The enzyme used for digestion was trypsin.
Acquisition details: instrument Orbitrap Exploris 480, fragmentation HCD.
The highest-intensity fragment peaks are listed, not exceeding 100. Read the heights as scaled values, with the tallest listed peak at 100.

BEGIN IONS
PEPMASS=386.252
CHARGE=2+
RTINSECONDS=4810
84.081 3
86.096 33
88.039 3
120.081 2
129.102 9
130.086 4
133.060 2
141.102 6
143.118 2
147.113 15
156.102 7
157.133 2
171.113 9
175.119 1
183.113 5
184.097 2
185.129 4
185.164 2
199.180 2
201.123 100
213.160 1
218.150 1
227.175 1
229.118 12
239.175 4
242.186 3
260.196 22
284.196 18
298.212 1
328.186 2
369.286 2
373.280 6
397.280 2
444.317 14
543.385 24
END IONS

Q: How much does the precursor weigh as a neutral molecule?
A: 770.489 Da, where the mass equals 2 times (m/z − 1.00728).

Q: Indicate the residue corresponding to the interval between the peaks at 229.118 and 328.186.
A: The spacing of 99.068 matches valine (V), whose residue mass is 99.068.

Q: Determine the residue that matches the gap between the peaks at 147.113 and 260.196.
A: The residue matching the gap of 113.083 is leucine or isoleucine (L/I), residue mass 113.084.

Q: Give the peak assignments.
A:
- 147.113: y1
- 260.196: y2
- 373.280: y3
- 444.317: y4
- 543.385: y5
- 229.118: b2
- 328.186: b3
- 129.102: y1-H2O
- 130.086: y1-NH3
- 242.186: y2-H2O
- 88.039: a1
- 201.123: a2
- 143.118: internal VA-CO
- 157.133: internal AI-CO
- 171.113: internal VA
- 185.129: internal AI
- 185.164: internal IV-CO
- 199.180: internal IL-CO
- 213.160: internal IV
- 227.175: internal IL
- 284.196: internal IVA
- 298.212: internal AIL
- 397.280: internal IVAI
- 84.081: Imm-K-NH3
- 86.096: Imm-L/I

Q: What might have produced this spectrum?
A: DIVAILK, 99%

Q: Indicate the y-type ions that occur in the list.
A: y1, y2, y3, y4 and y5.

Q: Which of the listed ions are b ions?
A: b2 and b3.

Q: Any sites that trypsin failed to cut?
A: The peptide contains none.

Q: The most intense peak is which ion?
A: m/z 201.123 is a2: the first 2 residues (DI), charge 1+, minus CO.